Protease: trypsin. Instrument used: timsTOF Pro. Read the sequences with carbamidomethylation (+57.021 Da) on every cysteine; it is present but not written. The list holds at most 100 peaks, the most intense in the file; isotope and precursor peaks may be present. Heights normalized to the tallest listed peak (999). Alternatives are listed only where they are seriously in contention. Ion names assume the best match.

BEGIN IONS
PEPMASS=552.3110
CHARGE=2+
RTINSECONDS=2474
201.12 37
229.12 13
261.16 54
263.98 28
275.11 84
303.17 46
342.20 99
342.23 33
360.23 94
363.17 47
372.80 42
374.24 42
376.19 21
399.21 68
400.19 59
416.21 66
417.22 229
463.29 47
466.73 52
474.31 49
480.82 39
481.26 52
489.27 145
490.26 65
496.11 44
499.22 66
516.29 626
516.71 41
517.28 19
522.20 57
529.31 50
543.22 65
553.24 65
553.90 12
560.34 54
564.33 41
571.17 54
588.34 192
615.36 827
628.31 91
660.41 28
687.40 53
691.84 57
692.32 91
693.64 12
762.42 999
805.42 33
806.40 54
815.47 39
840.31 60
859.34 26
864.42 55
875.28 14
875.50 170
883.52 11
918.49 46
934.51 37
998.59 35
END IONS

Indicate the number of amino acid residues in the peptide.
Length: 10 residues.

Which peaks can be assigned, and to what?
417.22 (y4), 516.29 (y5 +V), 615.36 (y6 +V), 762.42 (y7 +F), 875.50 (y8 +L), 229.12 (b2 +DL), 342.20 (b3 +L), 489.27 (b4 +F), 588.34 (b5 +V), 687.40 (b6 +V), 815.47 (b7 +Q), 399.21 (y4-H2O), 400.19 (y4-NH3), 201.12 (a2), 560.34 (a5), 261.16 (internal LF), 360.23 (internal LFV), 374.24 (internal LLF)

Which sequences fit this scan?
  DLLFVVQGGR, high, 99%

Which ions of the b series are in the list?
b2, b3, b4, b5, b6 and b7.

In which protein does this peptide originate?
Uncharacterized protein CC_3663 (CC_3663, Q9A2A3), residues 58 to 67.